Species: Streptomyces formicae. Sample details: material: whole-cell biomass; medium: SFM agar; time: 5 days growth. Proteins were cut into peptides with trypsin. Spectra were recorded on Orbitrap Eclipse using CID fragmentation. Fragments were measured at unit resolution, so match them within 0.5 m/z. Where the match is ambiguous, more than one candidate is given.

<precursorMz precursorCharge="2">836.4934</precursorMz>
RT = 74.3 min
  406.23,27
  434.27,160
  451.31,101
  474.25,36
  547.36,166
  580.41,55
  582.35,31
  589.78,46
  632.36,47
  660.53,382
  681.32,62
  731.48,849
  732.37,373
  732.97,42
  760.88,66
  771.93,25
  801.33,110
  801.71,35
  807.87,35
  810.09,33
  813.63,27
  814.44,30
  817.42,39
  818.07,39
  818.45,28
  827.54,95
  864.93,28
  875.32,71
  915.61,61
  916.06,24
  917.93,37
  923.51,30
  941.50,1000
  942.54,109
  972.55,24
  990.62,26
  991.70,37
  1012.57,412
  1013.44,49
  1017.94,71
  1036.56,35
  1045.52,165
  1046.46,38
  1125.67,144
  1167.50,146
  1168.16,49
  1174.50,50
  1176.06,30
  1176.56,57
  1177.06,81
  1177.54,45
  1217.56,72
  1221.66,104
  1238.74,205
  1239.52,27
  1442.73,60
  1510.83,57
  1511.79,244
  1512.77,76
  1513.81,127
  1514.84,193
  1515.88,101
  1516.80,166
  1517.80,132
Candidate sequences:
  (+304.21)-ELLAPYTEK(+304.21) (99%)
Share of listed intensity explained: 60%
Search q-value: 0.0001
Protein: Aminopeptidase N (KY5_2782, A0A291Q7N3)
Species: Streptomyces formicae
Assignments:
* 451.31 = y_1
* 580.41 = y_2
* 681.32 = y_3
* 941.50 = y_5
* 1012.57 = y_6
* 1125.67 = y_7
* 1238.74 = y_8
* 434.27 = b_1
* 547.36 = b_2
* 660.53 = b_3
* 731.48 = b_4
* 991.70 = b_6
* 1221.66 = b_8
* 923.51 = y_5-H2O
* 406.23 = a_1
* 632.36 = a_3
* 827.54 = precursor-H2O++
* 732.37 = b_4 iso1
* 942.54 = y_5 iso1
* 1013.44 = y_6 iso1